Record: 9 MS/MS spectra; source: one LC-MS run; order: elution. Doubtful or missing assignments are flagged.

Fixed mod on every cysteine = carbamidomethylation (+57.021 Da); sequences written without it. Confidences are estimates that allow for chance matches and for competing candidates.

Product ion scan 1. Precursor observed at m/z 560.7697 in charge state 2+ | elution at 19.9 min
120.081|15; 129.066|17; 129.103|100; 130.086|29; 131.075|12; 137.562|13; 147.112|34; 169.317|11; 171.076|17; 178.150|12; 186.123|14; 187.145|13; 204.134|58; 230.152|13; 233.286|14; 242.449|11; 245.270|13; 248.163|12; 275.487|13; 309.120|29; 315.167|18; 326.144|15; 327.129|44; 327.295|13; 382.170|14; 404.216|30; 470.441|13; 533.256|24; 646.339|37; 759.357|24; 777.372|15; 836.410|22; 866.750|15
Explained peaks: 147.112 is y1; 204.134 is y2; 404.216 is y4; 533.256 is y5; 646.339 is y6; 777.372 is y7; 129.103 is y1-18; 130.086 is y1-17; 186.123 is y2-18; 315.167 is y3-18; 326.144 is b3-18; 327.129 is b3-17
Peptide: QSQMLEAEGK
Confidence in the match: very strong
Modified residues: none | Calculated mass: 1119.5230 Da | Cleavages seen: 6 of 9 | Order not shown by the fragments: Q1-Q3, A7-E8

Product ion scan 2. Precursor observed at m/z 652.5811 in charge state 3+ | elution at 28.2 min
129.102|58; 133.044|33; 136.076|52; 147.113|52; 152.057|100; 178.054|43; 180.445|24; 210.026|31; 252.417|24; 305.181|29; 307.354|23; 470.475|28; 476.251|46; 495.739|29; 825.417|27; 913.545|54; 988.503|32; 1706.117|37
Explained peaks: nothing assigned
Peptide: no reliable match

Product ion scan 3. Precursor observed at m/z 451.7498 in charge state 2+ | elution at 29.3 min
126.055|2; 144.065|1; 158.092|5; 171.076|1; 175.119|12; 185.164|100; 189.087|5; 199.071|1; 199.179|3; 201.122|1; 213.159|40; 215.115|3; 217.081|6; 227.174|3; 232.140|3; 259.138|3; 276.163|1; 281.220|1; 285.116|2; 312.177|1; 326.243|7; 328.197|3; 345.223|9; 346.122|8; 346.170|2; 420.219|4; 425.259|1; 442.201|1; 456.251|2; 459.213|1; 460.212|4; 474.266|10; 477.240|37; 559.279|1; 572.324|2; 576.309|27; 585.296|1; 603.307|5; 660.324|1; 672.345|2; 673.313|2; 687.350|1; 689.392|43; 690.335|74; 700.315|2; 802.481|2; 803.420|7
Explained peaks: 175.119 is y1; 232.140 is y2; 345.223 is y3; 474.266 is y4; 603.307 is y5; 690.335 is y6; 803.420 is y7; 213.159 is b2; 158.092 is y1-17; 215.115 is y2-17; 328.197 is y3-17; 456.251 is y4-18; 585.296 is y5-18; 673.313 is y6-17; 185.164 is a2; 189.087 is int SE-28; 199.071 is int SE-18; 201.122 is int IS; 217.081 is int SE; 346.122 is int SEE
Peptide: VISEELGR
Confidence in the match: very strong
Modified residues: none | Calculated mass: 901.4869 Da | Cleavages seen: 7 of 7 | Order not shown by the fragments: none

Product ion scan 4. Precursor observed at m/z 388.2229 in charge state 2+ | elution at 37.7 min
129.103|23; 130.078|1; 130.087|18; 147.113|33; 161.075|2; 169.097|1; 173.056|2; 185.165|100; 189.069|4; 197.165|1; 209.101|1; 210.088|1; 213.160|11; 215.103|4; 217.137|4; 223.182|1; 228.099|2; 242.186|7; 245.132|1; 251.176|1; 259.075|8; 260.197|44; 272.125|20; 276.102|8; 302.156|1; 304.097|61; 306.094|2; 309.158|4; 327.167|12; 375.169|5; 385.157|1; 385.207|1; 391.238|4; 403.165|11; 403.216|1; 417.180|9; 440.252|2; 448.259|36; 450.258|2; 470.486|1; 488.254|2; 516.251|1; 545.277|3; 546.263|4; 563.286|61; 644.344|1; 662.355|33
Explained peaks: 147.113 is y1; 260.197 is y2; 391.238 is y3; 272.125 is b3; 385.207 is b4; 516.251 is b5; 129.103 is y1-18; 130.087 is y1-17; 242.186 is y2-18; 488.254 is a5
Peptide: AAEIMLK
Confidence in the match: very weak

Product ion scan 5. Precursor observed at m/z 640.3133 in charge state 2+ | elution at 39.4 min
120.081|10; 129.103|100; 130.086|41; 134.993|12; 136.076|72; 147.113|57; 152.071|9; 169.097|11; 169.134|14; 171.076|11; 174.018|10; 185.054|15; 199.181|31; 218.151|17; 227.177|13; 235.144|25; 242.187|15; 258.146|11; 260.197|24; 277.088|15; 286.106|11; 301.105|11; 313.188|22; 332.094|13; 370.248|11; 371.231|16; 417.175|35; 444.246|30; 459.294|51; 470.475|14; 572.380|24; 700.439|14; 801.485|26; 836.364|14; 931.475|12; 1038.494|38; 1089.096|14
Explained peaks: 147.113 is y1; 260.197 is y2; 459.294 is y4; 572.380 is y5; 700.439 is y6; 801.485 is y7; 129.103 is y1-18; 130.086 is y1-17; 242.187 is y2-18; 370.248 is y3-18; 371.231 is y3-17; 185.054 is b2-18; 286.106 is b3-64; 332.094 is b3-18; 313.188 is int QIA
Peptide: SDM[Oxidation]ETQIAQLK
Confidence in the match: very strong
Modified residues: oxidation on M3 | Calculated mass: 1278.6126 Da | Cleavages seen: 6 of 10 | Order not shown by the fragments: S1-E4, A8-Q9

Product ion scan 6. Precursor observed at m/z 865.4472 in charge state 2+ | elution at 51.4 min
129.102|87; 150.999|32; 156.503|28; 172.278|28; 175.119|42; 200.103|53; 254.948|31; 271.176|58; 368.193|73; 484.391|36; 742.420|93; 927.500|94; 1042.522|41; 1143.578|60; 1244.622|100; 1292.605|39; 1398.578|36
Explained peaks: nothing assigned
Peptide: no reliable match

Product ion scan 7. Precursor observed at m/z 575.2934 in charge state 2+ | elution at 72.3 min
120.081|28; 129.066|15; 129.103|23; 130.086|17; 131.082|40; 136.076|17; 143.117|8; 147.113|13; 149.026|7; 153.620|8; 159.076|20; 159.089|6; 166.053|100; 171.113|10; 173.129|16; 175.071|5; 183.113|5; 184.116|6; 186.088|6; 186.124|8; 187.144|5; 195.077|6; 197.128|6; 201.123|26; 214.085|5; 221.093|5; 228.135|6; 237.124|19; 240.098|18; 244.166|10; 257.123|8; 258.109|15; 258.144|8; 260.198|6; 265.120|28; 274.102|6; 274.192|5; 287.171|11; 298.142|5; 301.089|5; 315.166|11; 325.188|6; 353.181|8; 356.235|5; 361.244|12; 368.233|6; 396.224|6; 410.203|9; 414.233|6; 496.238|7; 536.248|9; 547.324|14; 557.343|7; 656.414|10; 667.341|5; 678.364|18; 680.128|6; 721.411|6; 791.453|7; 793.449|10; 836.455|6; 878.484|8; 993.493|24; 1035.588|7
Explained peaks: nothing assigned
Peptide: unidentified

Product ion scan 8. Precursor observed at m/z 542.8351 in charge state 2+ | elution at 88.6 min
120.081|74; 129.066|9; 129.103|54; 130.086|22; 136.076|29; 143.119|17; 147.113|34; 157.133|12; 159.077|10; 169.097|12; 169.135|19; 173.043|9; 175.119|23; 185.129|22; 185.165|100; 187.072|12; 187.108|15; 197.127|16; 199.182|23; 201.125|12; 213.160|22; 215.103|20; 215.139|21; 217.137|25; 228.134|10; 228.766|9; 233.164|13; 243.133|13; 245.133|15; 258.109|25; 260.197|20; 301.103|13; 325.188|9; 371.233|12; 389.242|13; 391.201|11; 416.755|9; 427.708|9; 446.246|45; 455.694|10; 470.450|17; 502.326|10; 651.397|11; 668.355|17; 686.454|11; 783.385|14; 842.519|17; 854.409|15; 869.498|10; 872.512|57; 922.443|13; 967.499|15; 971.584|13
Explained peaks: 147.113 is y1; 260.197 is y2; 389.242 is y3; 502.326 is y4; 686.454 is y6; 872.512 is y8; 971.584 is y9; 213.160 is b2; 129.103 is y1-18; 130.086 is y1-17; 371.233 is y3-18; 185.165 is a2; 258.109 is int GEA
Peptide: LVGEALLEIK
Confidence in the match: very strong
Modified residues: none | Calculated mass: 1083.6540 Da | Cleavages seen: 7 of 9 | Order not shown by the fragments: G3-E4, A5-L6

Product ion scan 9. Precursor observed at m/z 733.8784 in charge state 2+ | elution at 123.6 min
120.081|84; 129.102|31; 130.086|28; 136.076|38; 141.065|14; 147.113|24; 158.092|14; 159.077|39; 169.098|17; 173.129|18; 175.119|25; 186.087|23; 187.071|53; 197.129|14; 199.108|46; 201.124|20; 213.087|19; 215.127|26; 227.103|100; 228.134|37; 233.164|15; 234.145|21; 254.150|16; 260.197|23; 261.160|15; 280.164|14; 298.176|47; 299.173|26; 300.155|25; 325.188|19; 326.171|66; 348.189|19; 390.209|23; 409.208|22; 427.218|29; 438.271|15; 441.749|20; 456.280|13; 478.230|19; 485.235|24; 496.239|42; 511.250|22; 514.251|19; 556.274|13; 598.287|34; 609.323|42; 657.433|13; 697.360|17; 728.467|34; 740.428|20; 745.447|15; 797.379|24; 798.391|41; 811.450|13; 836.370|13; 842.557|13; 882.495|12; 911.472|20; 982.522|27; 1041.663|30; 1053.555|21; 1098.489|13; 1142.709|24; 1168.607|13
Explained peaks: nothing assigned
Peptide: none found

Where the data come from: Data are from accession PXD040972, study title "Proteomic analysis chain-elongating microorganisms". Cell pellets lysed by bead beating in TEAB/NaDOC/B-PER, TCA precipitation, reduction, alkylation, trypsin digestion, HLB SPE; nanoLC C18 (EASY-nLC 1200) with Q Exactive Plus Orbitrap, DDA top 10, label-free quantification. Conditions of this sample: organism: Clostridium kluyveri-dominated enrichment culture; material: cell pellet; medium: mineral medium. The sample was digested using trypsin. For these spectra the fragmentation method was HCD.